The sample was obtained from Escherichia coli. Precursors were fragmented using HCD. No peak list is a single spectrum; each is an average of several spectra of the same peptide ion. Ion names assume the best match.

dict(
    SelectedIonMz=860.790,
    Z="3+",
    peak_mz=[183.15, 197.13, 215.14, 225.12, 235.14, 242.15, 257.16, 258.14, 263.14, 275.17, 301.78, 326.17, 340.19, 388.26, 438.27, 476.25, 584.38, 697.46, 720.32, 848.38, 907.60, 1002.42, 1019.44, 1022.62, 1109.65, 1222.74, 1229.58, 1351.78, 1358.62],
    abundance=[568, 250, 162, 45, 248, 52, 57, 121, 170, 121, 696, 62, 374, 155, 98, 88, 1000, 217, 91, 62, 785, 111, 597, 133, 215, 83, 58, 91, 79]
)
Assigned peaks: 275.17 is y2 | 388.26 is y3 | 584.38 is y5 | 697.46 is y6 | 907.60 is y8 | 1022.62 is y9 | 1109.65 is y10 | 1222.74 is y11 | 1351.78 is y12 | 263.14 is b2 | 476.25 is b5 | 720.32 is b7 | 848.38 is b8 | 1019.44 is b10 | 1229.58 is b12 | 1358.62 is b13 | 257.16 is y2-H2O | 258.14 is y2-NH3 | 1002.42 is b10-NH3 | 235.14 is a2 | 197.13 is internal PV | 242.15 is internal IQ | 326.17 is internal DPL | 340.19 is internal PIE | 438.27 is internal PVIQ
First choice: YVGGVDEQGNPIEISDPLLPVIQK
Confidence: 0.99
Alternative assignments: none
Bonds covered: 14 of 23
Protein: Uncharacterized oxidoreductase YdfI (ydfI, P77260)
Location: 405-428
Stretches of unproven order: Y1-V2, G3-V5, D6-E7, G9-N10, P11-I12, P17-L18, P20-V21, Q23-K24